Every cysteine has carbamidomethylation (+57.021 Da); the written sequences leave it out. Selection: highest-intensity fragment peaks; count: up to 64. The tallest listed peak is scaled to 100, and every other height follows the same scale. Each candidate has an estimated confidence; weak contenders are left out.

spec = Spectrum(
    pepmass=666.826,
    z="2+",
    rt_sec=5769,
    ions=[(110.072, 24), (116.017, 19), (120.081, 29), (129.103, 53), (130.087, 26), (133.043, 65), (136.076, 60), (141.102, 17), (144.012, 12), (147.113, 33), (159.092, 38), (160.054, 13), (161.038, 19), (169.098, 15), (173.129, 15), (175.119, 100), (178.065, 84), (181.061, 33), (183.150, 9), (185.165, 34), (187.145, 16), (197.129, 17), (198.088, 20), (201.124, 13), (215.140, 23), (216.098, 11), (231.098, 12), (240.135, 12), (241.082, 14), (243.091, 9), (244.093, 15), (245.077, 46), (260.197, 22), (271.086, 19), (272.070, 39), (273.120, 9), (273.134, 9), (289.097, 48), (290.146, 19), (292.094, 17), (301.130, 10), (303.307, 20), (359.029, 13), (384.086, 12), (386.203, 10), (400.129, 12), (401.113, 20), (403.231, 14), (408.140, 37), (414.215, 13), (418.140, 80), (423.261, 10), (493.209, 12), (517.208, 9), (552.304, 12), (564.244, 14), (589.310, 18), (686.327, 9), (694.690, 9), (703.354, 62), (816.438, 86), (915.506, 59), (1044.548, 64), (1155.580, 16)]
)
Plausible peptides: {"CQEVINWLDR": 0.99}
Mods: only the fixed ones | Formula: C57H89N17O18S | Calculated mass: 1331.6292 Da | Explained intensity: 48%
Marked peaks:
175.119 y1
816.438 y6
418.140 b3
133.043 a1
1044.548 y8
703.354 y5
915.506 y7
289.097 b2
272.070 b2-NH3
159.092 Imm-W
401.113 b3-NH3
290.146 y2
271.086 b2-H2O
589.310 y4
1155.580 y9-NH3
403.231 y3
414.215 internal-INW
400.129 b3-H2O
301.130 internal-NW
386.203 y3-NH3
273.134 internal-NW-CO
517.208 b4
273.120 y2-NH3
686.327 y5-NH3

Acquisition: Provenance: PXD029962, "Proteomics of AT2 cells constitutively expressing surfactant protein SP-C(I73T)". Sample source (organism): Mus musculus. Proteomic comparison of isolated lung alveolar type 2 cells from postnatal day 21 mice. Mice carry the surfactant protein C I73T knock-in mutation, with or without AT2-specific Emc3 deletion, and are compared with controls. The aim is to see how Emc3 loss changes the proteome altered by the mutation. Conditions of this sample: strain: C57BL/6J; material: isolated lung alveolar type 2 cells; genotype: wild type (WT/CreERT). Digestion protease: trypsin. Instrument: Q Exactive HF; fragmentation: HCD.